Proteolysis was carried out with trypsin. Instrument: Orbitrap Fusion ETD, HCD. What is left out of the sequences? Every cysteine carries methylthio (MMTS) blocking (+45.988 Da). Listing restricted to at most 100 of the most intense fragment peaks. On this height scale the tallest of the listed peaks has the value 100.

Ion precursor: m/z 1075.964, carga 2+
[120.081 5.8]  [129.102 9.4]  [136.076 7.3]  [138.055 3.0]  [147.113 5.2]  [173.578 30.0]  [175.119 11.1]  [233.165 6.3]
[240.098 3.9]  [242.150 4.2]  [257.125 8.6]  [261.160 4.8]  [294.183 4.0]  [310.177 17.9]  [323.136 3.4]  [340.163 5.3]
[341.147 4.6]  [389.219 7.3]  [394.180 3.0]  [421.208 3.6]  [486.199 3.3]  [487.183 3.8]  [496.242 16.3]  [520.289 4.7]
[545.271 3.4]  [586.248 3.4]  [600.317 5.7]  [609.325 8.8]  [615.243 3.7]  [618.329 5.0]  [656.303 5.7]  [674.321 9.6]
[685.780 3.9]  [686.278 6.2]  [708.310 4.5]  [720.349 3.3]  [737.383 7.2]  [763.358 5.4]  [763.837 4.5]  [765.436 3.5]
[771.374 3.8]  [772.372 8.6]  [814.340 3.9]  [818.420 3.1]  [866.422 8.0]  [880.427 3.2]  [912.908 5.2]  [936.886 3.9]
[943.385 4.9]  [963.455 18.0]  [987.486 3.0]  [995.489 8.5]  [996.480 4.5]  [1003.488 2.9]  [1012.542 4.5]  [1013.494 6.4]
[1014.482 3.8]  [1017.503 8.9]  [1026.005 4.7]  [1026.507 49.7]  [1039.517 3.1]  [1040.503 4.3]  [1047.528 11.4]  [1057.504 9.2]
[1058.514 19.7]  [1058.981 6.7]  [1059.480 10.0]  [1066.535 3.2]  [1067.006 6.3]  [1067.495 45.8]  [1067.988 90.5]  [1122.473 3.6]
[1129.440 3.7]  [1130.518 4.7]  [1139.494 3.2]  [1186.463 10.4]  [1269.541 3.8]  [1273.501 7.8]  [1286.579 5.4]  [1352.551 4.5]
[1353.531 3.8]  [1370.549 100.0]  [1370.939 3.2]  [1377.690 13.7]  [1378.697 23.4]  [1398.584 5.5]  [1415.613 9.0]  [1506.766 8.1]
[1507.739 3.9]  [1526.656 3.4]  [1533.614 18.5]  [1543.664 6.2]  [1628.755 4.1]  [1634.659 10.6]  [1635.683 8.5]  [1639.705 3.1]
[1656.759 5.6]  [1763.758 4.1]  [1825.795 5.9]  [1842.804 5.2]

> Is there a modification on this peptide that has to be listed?
No modifications to list.

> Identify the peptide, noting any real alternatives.
FIQQTYPSGGEEQAQYCR
Est. probability: 99%
Competing matches: -

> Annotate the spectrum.
Imm-F 120.081
Imm-Y 136.076
y1 175.119
a2 233.165
b2 261.160
b3 389.219
y3 487.183
b5-H2O 600.317
y4 615.243
b5 618.329
y12^2 685.780
y5 686.278
y6 814.340
y16-H2O^2 936.886
y7 943.385
y9 1129.440
y10 1186.463
y11 1273.501
y12-H2O 1352.551
y12-NH3 1353.531
y12 1370.549
y13 1533.614
y14 1634.659

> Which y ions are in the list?
y1, y3, y4, y5, y6, y7, y9, y10, y11, y12, y13 and y14.

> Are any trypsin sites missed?
There are none.

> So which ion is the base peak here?
The signal at m/z 1370.549 is annotated y12: the last 12 residues (PSGGEEQAQYCR), charge 1+.